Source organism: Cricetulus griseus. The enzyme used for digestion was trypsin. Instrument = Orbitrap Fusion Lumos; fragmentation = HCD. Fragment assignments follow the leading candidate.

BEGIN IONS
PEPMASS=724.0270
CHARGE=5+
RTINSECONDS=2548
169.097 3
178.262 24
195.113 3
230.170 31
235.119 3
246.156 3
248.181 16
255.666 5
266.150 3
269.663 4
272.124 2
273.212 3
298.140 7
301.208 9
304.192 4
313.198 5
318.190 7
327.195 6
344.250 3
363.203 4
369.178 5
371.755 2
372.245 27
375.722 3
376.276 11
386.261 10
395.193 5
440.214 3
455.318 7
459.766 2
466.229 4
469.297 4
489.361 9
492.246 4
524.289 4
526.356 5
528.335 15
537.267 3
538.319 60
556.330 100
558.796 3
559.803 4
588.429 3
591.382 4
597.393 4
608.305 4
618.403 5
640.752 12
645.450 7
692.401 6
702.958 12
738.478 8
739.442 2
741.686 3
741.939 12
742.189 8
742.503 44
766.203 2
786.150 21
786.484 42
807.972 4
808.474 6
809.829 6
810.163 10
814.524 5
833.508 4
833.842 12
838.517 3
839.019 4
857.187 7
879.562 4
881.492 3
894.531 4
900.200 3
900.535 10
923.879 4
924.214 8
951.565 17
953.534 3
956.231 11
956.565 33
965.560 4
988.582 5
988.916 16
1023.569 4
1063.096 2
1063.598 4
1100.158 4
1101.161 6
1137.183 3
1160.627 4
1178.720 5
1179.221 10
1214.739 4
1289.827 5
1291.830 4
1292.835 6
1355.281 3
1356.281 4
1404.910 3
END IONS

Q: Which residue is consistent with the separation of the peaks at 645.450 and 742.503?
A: The step is 97.053; proline (P) has residue mass 97.053 and matches it.

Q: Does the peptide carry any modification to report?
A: Yes. Modification list: a TMT 6/10/11-plex tag on the N-terminus, a TMT 6/10/11-plex tag on K14, a TMT 6/10/11-plex tag on K22 and a TMT 6/10/11-plex tag on K28.

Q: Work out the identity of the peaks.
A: 376.276: y1 | 489.361: y2 | 588.429: y3 | 645.450: y4 | 742.503: y5 | 371.755: y5²⁺ | 879.562: y6 | 1404.910: y9 | 702.958: y9²⁺ | 738.478: y10²⁺ | 838.517: y12²⁺ | 951.565: y14²⁺ | 1178.720: y16²⁺ | 786.150: y16³⁺ | 809.829: y17³⁺ | 833.508: y18³⁺ | 857.187: y19³⁺ | 900.200: y20³⁺ | 923.879: y21³⁺ | 956.231: y22³⁺ | 988.582: y23³⁺ | 301.208: b1 | 372.245: b2 | 469.297: b3 | 556.330: b4 | 894.531: y13-NH3²⁺ | 538.319: b4-H2O | 273.212: a1 | 344.250: a2 | 528.335: a4 | 169.097: internal-AP | 195.113: internal-PP | 235.119: internal-HP | 266.150: internal-PPA | 272.124: internal-AEA | 298.140: internal-PAE | 363.203: internal-PPPA | 369.178: internal-PAEA | 395.193: internal-PPAE | 440.214: internal-PAEAA | 455.318: internal-PK(tmt) | 466.229: internal-PPAEA | 492.246: internal-PPPAE | 526.356: internal-APK(tmt) | 537.267: internal-PPAEAA | 597.393: internal-AAPK(tmt) | 881.492: internal-PK(tmt)PEAE | 230.170: intact tag | 786.484: y16³⁺ M+1 | 810.163: y17³⁺ M+1 | 833.842: y18³⁺ M+1 | 839.019: y12²⁺ M+1 | 924.214: y21³⁺ M+1 | 956.565: y22³⁺ M+1 | 1179.221: y16²⁺ M+1

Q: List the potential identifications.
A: (tmt)-AAPSPPPAEAAAPK(tmt)PEAEAPAK(tmt)HPGVLK(tmt)
Assignment confidence: 0.99

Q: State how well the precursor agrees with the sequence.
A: m/z calculated: 724.0265. Resulting error: +0.7 ppm.

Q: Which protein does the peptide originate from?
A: BAG family molecular chaperone regulator 3 (Bag3, G3ICC2), residues 394 to 421 (shared; other genes: 1).

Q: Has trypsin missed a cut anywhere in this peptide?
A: 1: after K22.

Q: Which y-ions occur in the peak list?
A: y1, y2, y3, y4, y5, y6, y9, y10, y12, y14, y16, y17, y18, y19, y20, y21, y22 and y23.